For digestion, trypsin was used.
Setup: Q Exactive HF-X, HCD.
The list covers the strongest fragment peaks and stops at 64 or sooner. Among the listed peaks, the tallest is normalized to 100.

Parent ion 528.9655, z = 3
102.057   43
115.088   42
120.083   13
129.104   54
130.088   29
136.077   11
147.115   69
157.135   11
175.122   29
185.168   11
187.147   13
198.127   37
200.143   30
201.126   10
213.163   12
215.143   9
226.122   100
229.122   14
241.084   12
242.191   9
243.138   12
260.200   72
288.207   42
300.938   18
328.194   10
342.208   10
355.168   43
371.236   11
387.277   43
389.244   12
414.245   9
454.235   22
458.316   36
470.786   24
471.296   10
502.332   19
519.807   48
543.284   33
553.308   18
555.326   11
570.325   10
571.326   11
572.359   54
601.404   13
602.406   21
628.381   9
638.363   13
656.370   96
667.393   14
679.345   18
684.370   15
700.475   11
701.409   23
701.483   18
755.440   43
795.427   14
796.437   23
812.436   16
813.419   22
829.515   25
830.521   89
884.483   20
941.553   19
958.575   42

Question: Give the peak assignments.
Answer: b6+ (656.37) | y5+ (572.36) | y3+ (387.28) | immonium E (102.06) | b7+ (755.44) | y2+ (288.21) | y4+ (458.32) | b5+ (543.28) | y1+ (175.12) | y6+ (701.41) | y7-NH3+ (813.42) | b8+ (884.48) | y7-H2O+ (812.44) | y6-NH3+ (684.37) | b6-H2O+ (638.36) | internal-ELV (342.21) | b4+ (414.25)

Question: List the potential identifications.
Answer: KGVEELVEENAVLR
Match probability: 99%
Competing matches: -

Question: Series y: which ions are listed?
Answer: y1, y2, y3, y4, y5 and y6.

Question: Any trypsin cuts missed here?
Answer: Missed after K1; count 1.